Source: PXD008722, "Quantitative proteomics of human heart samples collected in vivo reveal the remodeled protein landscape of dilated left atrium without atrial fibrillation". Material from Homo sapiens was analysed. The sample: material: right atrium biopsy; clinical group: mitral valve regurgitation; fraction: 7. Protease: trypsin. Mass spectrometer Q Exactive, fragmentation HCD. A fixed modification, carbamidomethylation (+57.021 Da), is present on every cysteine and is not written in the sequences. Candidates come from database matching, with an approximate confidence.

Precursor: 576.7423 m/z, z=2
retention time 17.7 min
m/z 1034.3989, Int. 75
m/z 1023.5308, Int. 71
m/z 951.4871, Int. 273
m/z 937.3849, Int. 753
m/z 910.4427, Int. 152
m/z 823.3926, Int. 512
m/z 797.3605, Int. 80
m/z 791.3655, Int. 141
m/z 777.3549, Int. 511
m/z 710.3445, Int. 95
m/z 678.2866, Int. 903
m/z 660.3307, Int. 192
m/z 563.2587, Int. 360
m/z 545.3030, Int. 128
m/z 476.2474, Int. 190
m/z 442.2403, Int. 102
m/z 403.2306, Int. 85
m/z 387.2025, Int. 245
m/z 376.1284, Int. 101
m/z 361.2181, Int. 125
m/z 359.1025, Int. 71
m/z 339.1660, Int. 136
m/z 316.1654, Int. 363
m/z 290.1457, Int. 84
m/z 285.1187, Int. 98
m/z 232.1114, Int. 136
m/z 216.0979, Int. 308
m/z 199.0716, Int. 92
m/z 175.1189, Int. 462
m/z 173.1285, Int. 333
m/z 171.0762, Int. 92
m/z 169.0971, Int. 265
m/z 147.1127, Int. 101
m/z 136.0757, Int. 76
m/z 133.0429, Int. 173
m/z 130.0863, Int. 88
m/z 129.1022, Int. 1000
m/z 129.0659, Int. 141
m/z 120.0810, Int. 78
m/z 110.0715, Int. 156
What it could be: {"TNCVDCLDR": "99%"}
Elemental formula: C43H73N15O18S2
Explained intensity: 43%
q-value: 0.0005
Organism: Homo sapiens
Residues the ladder does not order: T1-N2
Labelled peaks: 678.2866 [y5], 937.3849 [y7], 777.3549 [y6], 175.1189 [y1], 563.2587 [y4], 216.0979 [b2], 133.0429 [Imm-C(cam)], 376.1284 [b3], 199.0716 [b2-NH3], 403.2306 [y3], 290.1457 [y2], 1034.3989 [y8-NH3], 359.1025 [b3-NH3]